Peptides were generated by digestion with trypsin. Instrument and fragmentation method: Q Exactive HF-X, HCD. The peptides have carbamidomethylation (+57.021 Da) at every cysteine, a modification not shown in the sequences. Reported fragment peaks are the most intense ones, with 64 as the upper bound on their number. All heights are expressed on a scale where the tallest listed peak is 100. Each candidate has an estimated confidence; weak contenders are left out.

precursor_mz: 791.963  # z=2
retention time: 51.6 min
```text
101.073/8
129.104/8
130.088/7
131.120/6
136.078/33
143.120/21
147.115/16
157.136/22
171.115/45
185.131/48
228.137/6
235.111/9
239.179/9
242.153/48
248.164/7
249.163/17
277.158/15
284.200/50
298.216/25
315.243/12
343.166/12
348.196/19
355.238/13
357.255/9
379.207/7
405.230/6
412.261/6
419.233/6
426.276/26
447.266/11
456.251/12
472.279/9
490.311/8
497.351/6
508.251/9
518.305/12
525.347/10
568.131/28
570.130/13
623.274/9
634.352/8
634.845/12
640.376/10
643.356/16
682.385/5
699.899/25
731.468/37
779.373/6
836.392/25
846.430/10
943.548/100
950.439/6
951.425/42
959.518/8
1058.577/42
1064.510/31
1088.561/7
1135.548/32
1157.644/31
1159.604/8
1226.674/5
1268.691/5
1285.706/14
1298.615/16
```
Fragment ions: 147.115: y1; 357.255: y3; 731.468: y6; 943.548: y8; 472.279: y8 2+; 1058.577: y9; 1157.644: y10; 1285.706: y11; 643.356: y11 2+; 699.899: y12 2+; 185.131: b2; 298.216: b3; 426.276: b4; 525.347: b5; 640.376: b6; 1226.674: b11; 129.104: y1-H2O; 130.088: y1-NH3; 1268.691: y11-NH3; 634.352: y11-H2O 2+; 634.845: y11-NH3 2+; 157.136: a2; 497.351: a5; 228.137: int QV; 242.153: int LQ; 343.166: int QVD; 355.238: int LLQ; 456.251: int LQVD; 101.073: imm. Q
ID: ALLQVDPDFRAPLK [99%]
PTMs: none
Calculated monoisotopic mass: 1581.8879 Da
Explained intensity: 52%
Bonds covered: 8 of 13
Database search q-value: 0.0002
Organism: Carnobacterium maltaromaticum
Neutral mass: 1581.911 Da
Order not fixed by the main ion series: A1-L2, P7-D8, F9-A11, P12-L13
Probable co-eluting peptide: ASYTAEIDLNDLEK, charge 2, m/z 791.40; its peaks: 623.274: b6; 846.430: y7; 959.518: y8; 1088.561: y9; 1159.604: y10